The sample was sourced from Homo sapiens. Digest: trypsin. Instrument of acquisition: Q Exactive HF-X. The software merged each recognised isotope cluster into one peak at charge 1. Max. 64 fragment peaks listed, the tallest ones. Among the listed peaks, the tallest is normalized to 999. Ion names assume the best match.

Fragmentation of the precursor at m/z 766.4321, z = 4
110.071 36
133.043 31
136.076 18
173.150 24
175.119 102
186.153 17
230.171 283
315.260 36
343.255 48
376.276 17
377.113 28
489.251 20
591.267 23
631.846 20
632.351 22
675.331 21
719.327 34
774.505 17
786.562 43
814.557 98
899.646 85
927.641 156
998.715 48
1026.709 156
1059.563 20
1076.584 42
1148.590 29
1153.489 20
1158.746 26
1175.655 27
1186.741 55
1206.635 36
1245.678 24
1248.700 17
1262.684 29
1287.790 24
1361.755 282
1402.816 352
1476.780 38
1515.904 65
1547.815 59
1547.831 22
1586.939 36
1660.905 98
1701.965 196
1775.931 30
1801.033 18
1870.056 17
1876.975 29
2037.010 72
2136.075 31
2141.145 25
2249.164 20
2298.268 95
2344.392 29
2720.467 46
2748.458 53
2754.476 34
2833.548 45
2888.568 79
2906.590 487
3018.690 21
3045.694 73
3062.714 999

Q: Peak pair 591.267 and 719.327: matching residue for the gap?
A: The peaks are 128.060 apart, matching glutamine (Q) with residue mass 128.059.

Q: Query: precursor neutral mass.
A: Subtract 1.00728 from the m/z and multiply the result by 4: 3061.699 Da.

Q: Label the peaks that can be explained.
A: y1 +R at 175.119, y4 +C[+57.0215]QQ at 591.267, y5 +Q at 719.327, y6 +K[+229.1629] at 1076.584, y7 +V at 1175.655, y8 +S at 1262.684, y8(2+) at 631.846, y9 +V at 1361.755, y10 +D at 1476.780, y11 +A at 1547.815, y12 +I at 1660.905, y13 +D at 1775.931, y14 +T at 1876.975, y15 +C[+57.0215] at 2037.010, y16 +V at 2136.075, y17 +L at 2249.164, y19 +NK[+229.1629] at 2720.467, b1 +[+229.1629]-I at 343.255, b3 +NK[+229.1629] at 814.557, b4 +L at 927.641, b5 +V at 1026.709, b6 +C[+57.0215] at 1186.741, b7 +T at 1287.790, b8 +D at 1402.816, b9 +I at 1515.904, b10 +A at 1586.939, b11 +D at 1701.965, b12 +V at 1801.033, b15 +SVK[+229.1629] at 2344.392, y6-NH3 at 1059.563, b13-H2O at 1870.056, a1 at 315.260, a3 at 786.562, a4 at 899.646, a5 at 998.715, a6 at 1158.746, prec at 3062.714, internal C[+57.0215]TD at 377.113, C(cam) immonium at 133.043, cleaved tag at 230.171, y8(2+) iso1 at 632.351

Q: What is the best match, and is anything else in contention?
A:
1) [+229.1629]-INK[+229.1629]LVC[+57.0215]TDIADVSVK[+229.1629]QC[+57.0215]QQR (confidence 0.99)

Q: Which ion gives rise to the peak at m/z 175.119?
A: m/z 175.119 is y1: the last residue (R), charge 1+.

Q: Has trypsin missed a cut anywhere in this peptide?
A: n = 2; after K3 and K15.